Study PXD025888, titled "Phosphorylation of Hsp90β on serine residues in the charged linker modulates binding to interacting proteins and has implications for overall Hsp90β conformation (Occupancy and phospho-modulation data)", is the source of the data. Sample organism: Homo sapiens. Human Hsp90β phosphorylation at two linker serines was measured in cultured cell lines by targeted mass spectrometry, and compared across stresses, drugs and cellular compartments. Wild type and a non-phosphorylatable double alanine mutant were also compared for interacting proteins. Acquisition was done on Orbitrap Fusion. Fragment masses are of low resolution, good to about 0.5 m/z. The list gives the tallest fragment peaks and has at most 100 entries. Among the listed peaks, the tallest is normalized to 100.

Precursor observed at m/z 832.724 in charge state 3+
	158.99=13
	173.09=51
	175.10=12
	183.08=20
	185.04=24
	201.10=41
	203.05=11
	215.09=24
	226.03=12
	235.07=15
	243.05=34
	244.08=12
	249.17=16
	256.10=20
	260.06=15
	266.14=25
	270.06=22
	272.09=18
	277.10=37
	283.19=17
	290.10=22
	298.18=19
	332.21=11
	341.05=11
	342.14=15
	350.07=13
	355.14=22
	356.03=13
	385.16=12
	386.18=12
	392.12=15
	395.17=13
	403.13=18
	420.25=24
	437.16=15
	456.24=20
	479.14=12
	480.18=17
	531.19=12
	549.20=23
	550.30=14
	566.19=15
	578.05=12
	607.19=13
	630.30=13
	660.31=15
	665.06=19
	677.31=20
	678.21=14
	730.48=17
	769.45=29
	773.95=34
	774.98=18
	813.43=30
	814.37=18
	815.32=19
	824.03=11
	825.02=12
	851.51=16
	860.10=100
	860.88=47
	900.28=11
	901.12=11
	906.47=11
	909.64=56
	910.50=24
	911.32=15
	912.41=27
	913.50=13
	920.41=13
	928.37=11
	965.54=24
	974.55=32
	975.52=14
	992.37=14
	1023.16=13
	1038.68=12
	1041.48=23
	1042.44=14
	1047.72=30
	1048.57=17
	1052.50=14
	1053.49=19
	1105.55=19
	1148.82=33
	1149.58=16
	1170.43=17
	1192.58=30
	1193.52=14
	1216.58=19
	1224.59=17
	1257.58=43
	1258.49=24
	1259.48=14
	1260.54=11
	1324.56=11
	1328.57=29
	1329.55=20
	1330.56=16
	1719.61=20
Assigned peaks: 173.09: a2, 183.08: b2-H2O, 201.10: b2, 260.06: a3, 266.14: y2-NH3, 270.06: b3-H2O, 283.19: y2, 385.16: b4-H2O, 403.13: b4, 420.25: y3, 531.19: y4-H2O, 549.20: y4, 660.31: y5-NH3, 665.06: y11^2+, 677.31: y5, 730.48: y12^2+, 773.95: y13^2+, 813.43: y6, 814.37: y6 isotope, 860.10: y15^2+, 909.64: y16^2+, 912.41: y7, 913.50: y7 isotope, 974.55: b18^2+, 1041.48: y8, 1042.44: y8 isotope, 1047.72: y18^2+, 1148.82: y20^2+, 1170.43: y9, 1257.58: y10, 1258.49: y10 isotope, 1328.57: y11, 1329.55: y11 isotope
Best match: ISSDFEVGDSMASEEVK(+8)QEHQK(+8)
Reliability: 99%
Mods: a heavy SILAC label on K17 and a heavy SILAC label on K22
Calculated mass: 2495.1457 Da
Intensity explained: 44%
Taxon: Homo sapiens
Observed mass: 2495.150 Da